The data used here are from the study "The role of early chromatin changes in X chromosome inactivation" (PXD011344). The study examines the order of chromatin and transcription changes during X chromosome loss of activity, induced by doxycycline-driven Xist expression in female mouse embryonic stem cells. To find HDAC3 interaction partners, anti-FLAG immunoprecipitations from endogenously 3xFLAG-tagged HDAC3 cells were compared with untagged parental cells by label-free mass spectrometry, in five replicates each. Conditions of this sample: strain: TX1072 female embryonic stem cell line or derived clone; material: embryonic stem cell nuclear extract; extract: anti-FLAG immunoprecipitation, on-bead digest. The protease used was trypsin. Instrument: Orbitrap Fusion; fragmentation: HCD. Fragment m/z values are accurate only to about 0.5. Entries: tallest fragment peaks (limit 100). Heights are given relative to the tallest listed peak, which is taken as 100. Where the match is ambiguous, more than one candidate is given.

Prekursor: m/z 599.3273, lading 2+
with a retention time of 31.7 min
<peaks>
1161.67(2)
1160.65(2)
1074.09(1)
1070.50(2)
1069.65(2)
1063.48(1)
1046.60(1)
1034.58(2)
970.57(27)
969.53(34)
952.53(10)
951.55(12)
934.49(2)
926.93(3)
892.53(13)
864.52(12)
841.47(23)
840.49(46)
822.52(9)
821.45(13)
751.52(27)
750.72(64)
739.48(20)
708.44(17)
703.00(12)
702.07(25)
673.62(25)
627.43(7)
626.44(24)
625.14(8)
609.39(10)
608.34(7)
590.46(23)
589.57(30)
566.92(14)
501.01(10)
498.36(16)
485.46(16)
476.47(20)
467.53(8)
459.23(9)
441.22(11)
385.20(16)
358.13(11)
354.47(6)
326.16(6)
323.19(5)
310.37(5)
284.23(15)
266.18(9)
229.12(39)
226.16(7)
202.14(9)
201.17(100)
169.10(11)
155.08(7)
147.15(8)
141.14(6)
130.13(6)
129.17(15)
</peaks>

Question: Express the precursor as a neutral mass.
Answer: M = (m/z − 1.00728) × 2 = 1196.640 Da.

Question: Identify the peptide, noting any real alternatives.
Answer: DLETLQLTHK - 0.99

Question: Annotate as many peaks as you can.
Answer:
| m/z | ion |
|---|---|
| 201.17 | a(2)+ |
| 840.49 | y(7)+ |
| 229.12 | b(2)+ |
| 969.53 | y(8)+ |
| 970.57 | y(8)+ 13C |
| 626.44 | y(5)+ |
| 841.47 | y(7)+ 13C |
| 739.48 | y(6)+ |
| 476.47 | y(8)-H2O++ |
| 385.20 | y(3)+ |
| 498.36 | y(4)+ |
| 485.46 | y(8)++ |
| 129.17 | y(1)-H2O+ |
| 284.23 | y(2)+ |
| 951.55 | y(8)-H2O+ |
| 358.13 | b(3)+ |
| 441.22 | b(4)-H2O+ |
| 609.39 | y(5)-NH3+ |
| 459.23 | b(4)+ |
| 266.18 | y(2)-H2O+ |
| 147.15 | y(1)+ |
| 608.34 | y(5)-H2O+ |
| 627.43 | y(5)+ 13C |
| 1034.58 | b(9)-NH3+ |

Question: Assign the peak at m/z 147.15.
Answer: m/z 147.15 corresponds to y(1)+, i.e. the last residue (K), charge 1+.

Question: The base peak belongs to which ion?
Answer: Peak m/z 201.17 -> a(2)+: the first 2 residues (DL), charge 1+, minus CO.

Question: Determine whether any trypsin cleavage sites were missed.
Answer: No, none.

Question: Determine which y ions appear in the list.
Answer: y1, y2, y3, y4, y5, y6, y7 and y8.